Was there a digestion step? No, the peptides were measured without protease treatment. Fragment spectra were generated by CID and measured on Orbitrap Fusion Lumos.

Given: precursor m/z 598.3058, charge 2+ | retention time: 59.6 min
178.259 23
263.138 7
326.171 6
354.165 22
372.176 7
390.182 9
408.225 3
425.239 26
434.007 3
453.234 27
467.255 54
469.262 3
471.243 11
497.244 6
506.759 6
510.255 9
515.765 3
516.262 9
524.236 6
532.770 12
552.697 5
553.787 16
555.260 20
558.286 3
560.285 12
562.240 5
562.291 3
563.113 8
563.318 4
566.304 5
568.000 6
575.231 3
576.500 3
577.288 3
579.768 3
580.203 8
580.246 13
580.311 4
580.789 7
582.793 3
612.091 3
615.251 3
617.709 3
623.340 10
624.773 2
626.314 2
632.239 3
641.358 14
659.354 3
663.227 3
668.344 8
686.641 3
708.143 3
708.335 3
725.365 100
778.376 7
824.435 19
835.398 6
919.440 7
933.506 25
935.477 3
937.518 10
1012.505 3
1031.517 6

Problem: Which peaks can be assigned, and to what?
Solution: {"354.165": "b_3-H2O+", "372.176": "b_3+", "390.182": "internal M[Oxidation]NK", "408.225": "y_3+", "453.234": "b_4-H2O+", "469.262": "y_8++", "471.243": "b_4+", "506.759": "b_9-H2O++", "510.255": "b_5-H2O+", "515.765": "b_9++", "555.260": "y_4+", "566.304": "parent-CH4SO++", "623.340": "b_6-H2O+", "668.344": "y_5+", "708.335": "y_6-NH3+", "725.365": "y_6+", "824.435": "y_7+", "937.518": "y_8+", "1012.505": "b_9-H2O+"}

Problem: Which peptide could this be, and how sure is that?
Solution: EELVGLM[Oxidation]NKF, high, 99%

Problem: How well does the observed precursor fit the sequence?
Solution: The calculated value is m/z 598.3050, and the resulting error is +1.3 ppm.

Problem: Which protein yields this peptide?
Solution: Carbonyl reductase [NADPH] 1 (CBR1, P16152), residues 166 to 175.

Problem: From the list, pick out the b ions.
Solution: b3, b4 and b9.

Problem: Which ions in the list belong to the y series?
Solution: y3, y4, y5, y6, y7 and y8.